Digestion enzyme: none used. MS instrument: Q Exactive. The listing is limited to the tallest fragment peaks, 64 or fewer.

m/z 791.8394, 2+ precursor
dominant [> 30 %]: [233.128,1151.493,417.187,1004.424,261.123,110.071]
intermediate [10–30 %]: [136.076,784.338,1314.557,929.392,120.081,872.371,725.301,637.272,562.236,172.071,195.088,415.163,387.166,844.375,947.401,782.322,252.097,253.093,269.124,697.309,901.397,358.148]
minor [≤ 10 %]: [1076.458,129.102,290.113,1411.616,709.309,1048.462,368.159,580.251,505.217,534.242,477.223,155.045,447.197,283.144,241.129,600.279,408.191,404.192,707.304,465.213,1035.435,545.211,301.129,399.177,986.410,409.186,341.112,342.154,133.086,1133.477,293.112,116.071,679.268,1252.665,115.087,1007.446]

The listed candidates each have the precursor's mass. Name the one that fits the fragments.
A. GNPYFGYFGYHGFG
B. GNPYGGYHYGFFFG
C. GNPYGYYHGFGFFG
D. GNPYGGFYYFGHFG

Option A. How many b and y ions match? 11 for A, 6 for B, 6 for C and 6 for D.

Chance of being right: 0.99
Peak annotations: 417.187 y4, 580.251 y5, 637.272 y6, 784.338 y7, 947.401 y8, 1004.424 y9, 1151.493 y10, 1314.557 y11, 1411.616 y12, 172.071 b2, 269.124 b3, 399.177 y4-18, 155.045 b2-17, 252.097 b3-17, 415.163 b4-17, 986.410 b9-17, 241.129 a3, 195.088 int(HG), 233.128 int(PY-28), 261.123 int(PY), 301.129 int(YH), 342.154 int(HGF), 358.148 int(GYH), 368.159 int(YFG), 408.191 int(PYF), 465.213 int(PYFG), 505.217 int(FGYH), 110.071 immonium H, 120.081 immonium F, 136.076 immonium Y